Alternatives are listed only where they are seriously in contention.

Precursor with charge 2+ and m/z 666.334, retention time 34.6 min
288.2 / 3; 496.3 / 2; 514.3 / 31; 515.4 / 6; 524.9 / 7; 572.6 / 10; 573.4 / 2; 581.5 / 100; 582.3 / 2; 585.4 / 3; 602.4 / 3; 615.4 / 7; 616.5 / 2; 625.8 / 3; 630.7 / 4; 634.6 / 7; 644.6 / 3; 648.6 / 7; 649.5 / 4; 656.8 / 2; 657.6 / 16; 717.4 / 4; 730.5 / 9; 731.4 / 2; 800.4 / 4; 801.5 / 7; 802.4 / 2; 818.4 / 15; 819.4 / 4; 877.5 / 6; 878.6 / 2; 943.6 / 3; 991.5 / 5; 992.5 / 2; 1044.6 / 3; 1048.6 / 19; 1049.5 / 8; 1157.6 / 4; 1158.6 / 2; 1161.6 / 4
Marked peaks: y2 288.2 | y4 514.3 | y5 615.4 | y6 730.5 | y7 877.5 | y8 991.5 | y9 1048.6 | y9^2 524.9 | y10 1161.6 | y10^2 581.5 | b6 602.4 | b7 717.4 | b8 818.4 | b10 1044.6 | b11 1157.6 | y10-H2O^2 572.6 | b6-NH3 585.4 | b8-H2O 800.4 | b8-NH3 801.5 | precursor-H2O^2 657.6 | y4+i 515.4 | y5+i 616.5 | y6+i 731.4 | b8-NH3+i 802.4 | b8+i 819.4 | y7+i 878.6 | y8+i 992.5 | y9+i 1049.5 | b11+i 1158.6
Top hit: AVLGNM[Oxidation]DTPELR (very strong)
Formula: C55H94N16O20S | Theoretical neutral mass: 1330.6551 Da | Bond coverage: 9 of 11 | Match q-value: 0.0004 | Residues whose order the peaks leave open: A1-V2, P9-E10

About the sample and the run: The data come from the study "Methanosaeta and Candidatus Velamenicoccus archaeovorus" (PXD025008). Experimental condition: run type: fraction series; organism: Methanosaeta and Candidatus Velamenicoccus archaeovorus (enrichment culture); material: cells; medium: methanogenic medium with limonene as carbon source; fraction: gel slice 10. Cleavage enzyme: trypsin. Tandem mass spectra were obtained on LTQ Orbitrap Velos by means of CID fragmentation. Expect fragment mass errors of up to 0.5 m/z.